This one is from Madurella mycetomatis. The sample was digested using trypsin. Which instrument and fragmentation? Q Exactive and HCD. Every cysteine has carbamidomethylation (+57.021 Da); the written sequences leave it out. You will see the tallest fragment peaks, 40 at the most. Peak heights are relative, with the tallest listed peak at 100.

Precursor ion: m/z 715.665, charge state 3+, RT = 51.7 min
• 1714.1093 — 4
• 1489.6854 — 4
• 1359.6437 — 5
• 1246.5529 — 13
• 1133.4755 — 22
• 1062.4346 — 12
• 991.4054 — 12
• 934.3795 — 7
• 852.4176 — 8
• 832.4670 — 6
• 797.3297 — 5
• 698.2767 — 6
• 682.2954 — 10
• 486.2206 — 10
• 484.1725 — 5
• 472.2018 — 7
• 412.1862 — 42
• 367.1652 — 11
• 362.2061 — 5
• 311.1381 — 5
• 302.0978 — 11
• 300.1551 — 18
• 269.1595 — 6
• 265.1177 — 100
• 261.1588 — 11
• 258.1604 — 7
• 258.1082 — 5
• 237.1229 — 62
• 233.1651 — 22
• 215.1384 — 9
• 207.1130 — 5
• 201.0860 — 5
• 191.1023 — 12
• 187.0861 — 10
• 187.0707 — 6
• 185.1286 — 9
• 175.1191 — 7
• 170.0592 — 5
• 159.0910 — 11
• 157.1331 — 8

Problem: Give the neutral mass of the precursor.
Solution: By the relation M = (m/z − 1.00728) × 3, M is 2143.973 Da.

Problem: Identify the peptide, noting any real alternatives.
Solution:
- VWNGEAEIIAAGHDCEAFR (confident)

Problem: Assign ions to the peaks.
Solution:
159.0910	immonium W
175.1191	y1
258.1082	internal GEA
258.1604	a2
682.2954	y5
797.3297	y6
934.3795	y7
991.4054	y8
1062.4346	y9
1133.4755	y10
1246.5529	y11
1359.6437	y12

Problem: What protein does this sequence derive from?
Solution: Arp2/3 complex 41 kDa subunit (MMYC01_207831, A0A175VW16), residues 251 to 269.